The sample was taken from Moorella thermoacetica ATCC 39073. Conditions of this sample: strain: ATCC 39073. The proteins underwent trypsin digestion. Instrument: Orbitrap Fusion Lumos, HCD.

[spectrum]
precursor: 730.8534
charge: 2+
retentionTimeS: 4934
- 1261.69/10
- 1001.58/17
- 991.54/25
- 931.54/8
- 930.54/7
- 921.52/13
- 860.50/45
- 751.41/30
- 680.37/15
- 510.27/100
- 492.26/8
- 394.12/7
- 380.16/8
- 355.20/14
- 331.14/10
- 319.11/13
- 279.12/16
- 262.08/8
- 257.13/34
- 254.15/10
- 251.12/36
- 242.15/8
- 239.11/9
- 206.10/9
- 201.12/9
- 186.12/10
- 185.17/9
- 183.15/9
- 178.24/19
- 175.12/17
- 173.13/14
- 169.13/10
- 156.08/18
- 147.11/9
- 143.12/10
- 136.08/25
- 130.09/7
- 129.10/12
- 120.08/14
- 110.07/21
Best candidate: MFTC[+57.0215]GIAGLPGVTH, 99%
Modified residues: carbamidomethylation on C4
Precursor error: -2.0 ppm
Bond coverage: 8 of 13
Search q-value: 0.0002
Cleavage: one end was not made by the enzyme
Assignments: {"510.27": "y5", "251.12": "a2", "257.13": "y2", "751.41": "y8", "110.07": "imm(H)", "156.08": "y1", "279.12": "b2", "680.37": "y7", "355.20": "internal PGVT", "120.08": "imm(F)", "173.13": "internal VT-CO", "921.52": "y10", "319.11": "internal TC[+57.0215]G", "331.14": "internal C[+57.0215]GI", "254.15": "internal PGV", "239.11": "y2-H2O", "201.12": "internal VT", "262.08": "internal TC[+57.0215]", "380.16": "b3", "492.26": "y5-H2O", "242.15": "internal GIA"}